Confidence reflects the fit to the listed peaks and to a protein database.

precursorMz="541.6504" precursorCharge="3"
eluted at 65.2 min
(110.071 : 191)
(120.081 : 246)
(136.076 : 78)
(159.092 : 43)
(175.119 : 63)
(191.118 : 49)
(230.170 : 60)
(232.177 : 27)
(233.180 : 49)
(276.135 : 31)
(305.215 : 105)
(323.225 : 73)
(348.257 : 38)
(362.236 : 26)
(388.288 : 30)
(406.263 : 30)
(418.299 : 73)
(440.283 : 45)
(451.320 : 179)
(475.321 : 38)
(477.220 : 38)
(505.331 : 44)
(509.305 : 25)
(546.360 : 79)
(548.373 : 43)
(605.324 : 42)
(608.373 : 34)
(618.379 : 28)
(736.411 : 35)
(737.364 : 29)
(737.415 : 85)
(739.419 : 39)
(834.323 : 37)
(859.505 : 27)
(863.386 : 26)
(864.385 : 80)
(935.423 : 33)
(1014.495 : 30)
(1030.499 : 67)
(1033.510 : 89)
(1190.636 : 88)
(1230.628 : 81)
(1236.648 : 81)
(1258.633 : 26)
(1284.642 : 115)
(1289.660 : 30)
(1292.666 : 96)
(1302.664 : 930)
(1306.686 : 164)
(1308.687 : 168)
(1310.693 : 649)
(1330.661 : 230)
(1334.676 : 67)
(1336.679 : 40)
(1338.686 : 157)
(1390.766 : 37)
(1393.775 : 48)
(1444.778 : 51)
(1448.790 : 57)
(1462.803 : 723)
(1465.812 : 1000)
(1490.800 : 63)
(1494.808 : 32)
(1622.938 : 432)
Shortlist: no confident match
Precursor neutral mass: 1621.929 Da

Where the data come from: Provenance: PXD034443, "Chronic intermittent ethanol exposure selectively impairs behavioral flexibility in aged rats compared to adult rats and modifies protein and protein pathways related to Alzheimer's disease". The origin of the sample is Rattus norvegicus. The enzyme used for digestion was trypsin. The measurements were made on Q Exactive HF.